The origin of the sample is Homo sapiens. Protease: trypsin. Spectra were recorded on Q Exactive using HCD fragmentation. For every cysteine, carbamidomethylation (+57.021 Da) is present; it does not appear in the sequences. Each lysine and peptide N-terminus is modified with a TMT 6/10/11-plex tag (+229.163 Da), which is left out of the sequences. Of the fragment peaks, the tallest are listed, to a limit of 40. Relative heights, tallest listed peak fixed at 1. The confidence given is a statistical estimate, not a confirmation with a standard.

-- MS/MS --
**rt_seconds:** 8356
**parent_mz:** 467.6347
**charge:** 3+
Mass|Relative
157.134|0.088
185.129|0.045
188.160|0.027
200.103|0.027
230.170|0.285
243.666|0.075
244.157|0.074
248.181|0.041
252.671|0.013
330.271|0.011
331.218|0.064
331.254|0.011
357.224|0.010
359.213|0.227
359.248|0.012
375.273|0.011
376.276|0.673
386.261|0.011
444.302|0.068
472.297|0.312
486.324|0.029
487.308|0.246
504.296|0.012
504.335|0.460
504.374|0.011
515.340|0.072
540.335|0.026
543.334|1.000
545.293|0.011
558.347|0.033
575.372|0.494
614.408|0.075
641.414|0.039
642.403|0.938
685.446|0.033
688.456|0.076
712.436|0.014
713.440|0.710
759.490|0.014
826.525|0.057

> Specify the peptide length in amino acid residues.
9 residues.

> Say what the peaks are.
{"internal-LA-CO": 157.134, "internal-LA": 185.129, "internal-AQ": 200.103, "whole tag": 230.170, "y2-NH3++": 244.157, "y2++": 252.671, "a1": 331.218, "b1": 359.213, "y1-NH3": 359.248, "y1": 376.276, "a2": 444.302, "b2": 472.297, "y2-H2O": 486.324, "y2-NH3": 487.308, "y2": 504.335, "a3": 515.340, "b3": 543.334, "y3-NH3": 558.347, "y3": 575.372, "a4": 614.408, "b4": 642.403, "a5": 685.446, "y4": 688.456, "b5": 713.440, "y5": 759.490, "b6": 826.525}

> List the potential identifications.
ELAVALAQK [99%]

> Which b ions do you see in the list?
b1, b2, b3, b4, b5 and b6.

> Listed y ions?
y1, y2, y3, y4 and y5.

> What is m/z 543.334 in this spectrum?
At m/z 543.334: b3, corresponding to the first 3 residues (ELA), charge 1+.

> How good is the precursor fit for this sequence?
m/z (calc) = 467.6341; error = +1.3 ppm.